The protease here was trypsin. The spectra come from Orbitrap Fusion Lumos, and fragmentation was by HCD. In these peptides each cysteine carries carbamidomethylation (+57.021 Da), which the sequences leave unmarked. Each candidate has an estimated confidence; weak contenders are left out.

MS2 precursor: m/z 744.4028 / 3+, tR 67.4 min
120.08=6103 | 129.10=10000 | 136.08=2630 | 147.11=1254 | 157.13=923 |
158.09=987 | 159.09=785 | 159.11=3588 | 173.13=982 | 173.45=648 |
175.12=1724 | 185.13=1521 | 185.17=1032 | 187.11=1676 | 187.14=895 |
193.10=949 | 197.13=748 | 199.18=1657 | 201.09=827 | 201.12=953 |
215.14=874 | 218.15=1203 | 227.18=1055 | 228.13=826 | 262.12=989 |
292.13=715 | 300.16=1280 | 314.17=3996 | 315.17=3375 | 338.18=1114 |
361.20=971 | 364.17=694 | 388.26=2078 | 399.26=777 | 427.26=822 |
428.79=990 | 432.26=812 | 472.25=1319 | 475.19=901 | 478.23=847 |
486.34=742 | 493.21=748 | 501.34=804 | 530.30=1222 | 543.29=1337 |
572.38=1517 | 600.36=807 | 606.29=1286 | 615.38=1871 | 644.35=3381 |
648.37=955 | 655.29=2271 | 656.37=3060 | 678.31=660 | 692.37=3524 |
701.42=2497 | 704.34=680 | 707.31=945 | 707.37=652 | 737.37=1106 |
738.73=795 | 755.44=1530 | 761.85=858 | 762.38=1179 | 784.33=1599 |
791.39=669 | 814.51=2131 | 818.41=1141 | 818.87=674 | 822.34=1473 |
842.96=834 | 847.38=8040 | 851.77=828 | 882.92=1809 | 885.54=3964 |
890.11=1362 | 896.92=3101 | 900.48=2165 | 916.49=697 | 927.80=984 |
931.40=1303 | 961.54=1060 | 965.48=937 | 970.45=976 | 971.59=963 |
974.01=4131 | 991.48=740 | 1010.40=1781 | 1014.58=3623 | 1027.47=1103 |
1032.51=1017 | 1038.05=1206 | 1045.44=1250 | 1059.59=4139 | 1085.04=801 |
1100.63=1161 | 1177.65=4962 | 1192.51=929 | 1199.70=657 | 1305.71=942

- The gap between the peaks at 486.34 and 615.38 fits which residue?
  It works out to 129.04, which fits glutamate (E) (residue mass 129.04).

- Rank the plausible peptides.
  GVKFDNELEVEDLKELVVR (confidence 0.99)

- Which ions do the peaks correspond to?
  175.12 [y_1] | 486.34 [y_4] | 615.38 [y_5] | 428.79 [y_7²⁺] | 971.59 [y_8] | 1100.63 [y_9] | 1199.70 [y_10] | 600.36 [y_10²⁺] | 842.96 [y_14²⁺] | 900.48 [y_15²⁺] | 974.01 [y_16²⁺] | 1038.05 [y_17²⁺] | 692.37 [y_17³⁺] | 432.26 [b_4] | 1032.51 [b_9] | 158.09 [y_1-NH3] | 129.10 [a_2] | 738.73 [parent-NH3³⁺] | 120.08 [imm(F)]
Likely also present: KDDLGFAAFTSAGMDGSSDWR (3+), giving 361.20 [y_2] | 707.31 [y_6] | 818.41 [b_8] | 822.34 [y_7] | 965.48 [b_9] | 1010.40 [y_9]